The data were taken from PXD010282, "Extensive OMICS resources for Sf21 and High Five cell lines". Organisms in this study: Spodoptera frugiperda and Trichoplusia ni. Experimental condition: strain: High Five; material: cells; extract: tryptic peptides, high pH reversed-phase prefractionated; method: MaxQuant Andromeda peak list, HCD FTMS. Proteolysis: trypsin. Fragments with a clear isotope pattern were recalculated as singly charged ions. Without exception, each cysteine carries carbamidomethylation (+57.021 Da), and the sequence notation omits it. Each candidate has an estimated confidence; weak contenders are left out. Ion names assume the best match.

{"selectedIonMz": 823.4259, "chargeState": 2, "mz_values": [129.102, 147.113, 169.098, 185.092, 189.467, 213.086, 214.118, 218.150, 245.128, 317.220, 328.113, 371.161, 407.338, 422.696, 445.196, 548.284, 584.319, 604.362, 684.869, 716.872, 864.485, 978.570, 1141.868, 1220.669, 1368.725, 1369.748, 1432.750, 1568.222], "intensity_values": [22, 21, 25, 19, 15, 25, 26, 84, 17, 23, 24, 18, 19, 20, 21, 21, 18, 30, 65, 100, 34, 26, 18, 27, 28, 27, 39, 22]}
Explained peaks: 147.11 y1; 218.15 y2; 317.22 y3; 604.36 y6; 864.49 y8; 1220.67 y11; 1432.75 y13; 716.87 y13++; 214.12 b2; 129.10 y1-H2O; 684.87 y13-CH4SO++; 185.09 int. PD-CO; 213.09 int. PD; 328.11 int. PDD
Hits:
1) VNPDDQLM(+15.99)LSSLVAK [confident]
Modified residues: oxidation on M8; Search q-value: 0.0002